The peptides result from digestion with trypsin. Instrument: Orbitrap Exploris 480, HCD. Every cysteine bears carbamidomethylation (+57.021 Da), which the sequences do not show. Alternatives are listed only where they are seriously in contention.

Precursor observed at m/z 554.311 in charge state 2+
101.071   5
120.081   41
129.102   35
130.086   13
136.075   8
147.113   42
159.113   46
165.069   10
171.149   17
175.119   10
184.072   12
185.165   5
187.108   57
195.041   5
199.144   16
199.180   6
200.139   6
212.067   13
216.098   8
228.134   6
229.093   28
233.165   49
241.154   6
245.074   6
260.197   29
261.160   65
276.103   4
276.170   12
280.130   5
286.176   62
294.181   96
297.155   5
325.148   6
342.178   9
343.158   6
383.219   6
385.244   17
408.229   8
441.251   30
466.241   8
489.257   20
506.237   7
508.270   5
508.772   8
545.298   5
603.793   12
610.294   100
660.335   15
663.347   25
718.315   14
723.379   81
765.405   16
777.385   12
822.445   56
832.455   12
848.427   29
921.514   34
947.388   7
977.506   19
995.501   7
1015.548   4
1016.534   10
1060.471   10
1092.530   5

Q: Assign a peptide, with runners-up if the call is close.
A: SVVVLGSGAYR
Confidence in the match: 99%

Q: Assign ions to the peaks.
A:
136.075 → imm(Y)
159.113 → a2
175.119 → y1
187.108 → b2
216.098 → int(SGA)
286.176 → b3
385.244 → b4
466.241 → y4
610.294 → y6
723.379 → y7
822.445 → y8
921.514 → y9
Another precursor seems to contribute: LFANPYNAAK, 2+, precursor 554.79. Ions: y1 147.113, b2 261.160, y6 663.347, y7 777.385, y8 848.427, y9 995.501